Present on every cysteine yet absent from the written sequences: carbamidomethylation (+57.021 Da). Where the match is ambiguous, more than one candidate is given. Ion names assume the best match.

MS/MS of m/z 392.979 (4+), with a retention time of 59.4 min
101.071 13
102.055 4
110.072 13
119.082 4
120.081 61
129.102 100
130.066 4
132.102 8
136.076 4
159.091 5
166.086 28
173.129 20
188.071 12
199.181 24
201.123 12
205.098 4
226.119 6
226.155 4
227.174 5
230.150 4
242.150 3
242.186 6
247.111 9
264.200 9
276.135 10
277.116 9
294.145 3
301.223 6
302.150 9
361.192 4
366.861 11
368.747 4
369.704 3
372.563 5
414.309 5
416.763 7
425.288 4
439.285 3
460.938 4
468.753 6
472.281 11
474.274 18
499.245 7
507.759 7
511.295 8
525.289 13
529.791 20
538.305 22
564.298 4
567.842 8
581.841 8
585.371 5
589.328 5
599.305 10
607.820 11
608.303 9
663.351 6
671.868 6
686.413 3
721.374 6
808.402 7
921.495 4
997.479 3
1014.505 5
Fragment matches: y1 +F 166.086, y2 +Q 294.145, y8 1014.505, y8^2 507.759, y9^2 +I 564.298, y10^2 +S 607.820, y11^2 +K 671.868, b2 +LI 227.174, b10^2 581.841, y2-18 276.135, y2-17 277.116, y8-17 997.479, y8-17^2 499.245, y10-17^2 599.305, y11-17^2 663.351, a2 199.181, imm. Q 101.071, imm. E 102.055, imm. H 110.072, imm. F 120.081
Match: LIKSIAENRHLQF
Confidence in the match: near certain
Molecular formula: C71H117N21O19
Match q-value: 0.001
Protein match: Thiol S-methyltransferase TMT1A (TMT1A, Q9H8H3)
Location: 107-119
Protein's organism: Homo sapiens

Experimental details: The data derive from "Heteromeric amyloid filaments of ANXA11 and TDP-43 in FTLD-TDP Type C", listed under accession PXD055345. This sample is of Homo sapiens origin. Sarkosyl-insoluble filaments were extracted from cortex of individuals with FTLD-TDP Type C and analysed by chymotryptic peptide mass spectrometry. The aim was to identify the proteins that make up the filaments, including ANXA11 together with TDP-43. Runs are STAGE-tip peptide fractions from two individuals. Conditions of this sample: material: prefrontal cortex, sarkosyl-insoluble filament extract; clinical group: FTLD-TDP type C; extract: sarkosyl-insoluble, chymotrypsin digest; fraction: 3. Cleaved with chymotrypsin. These are HCD spectra acquired on Q Exactive Plus.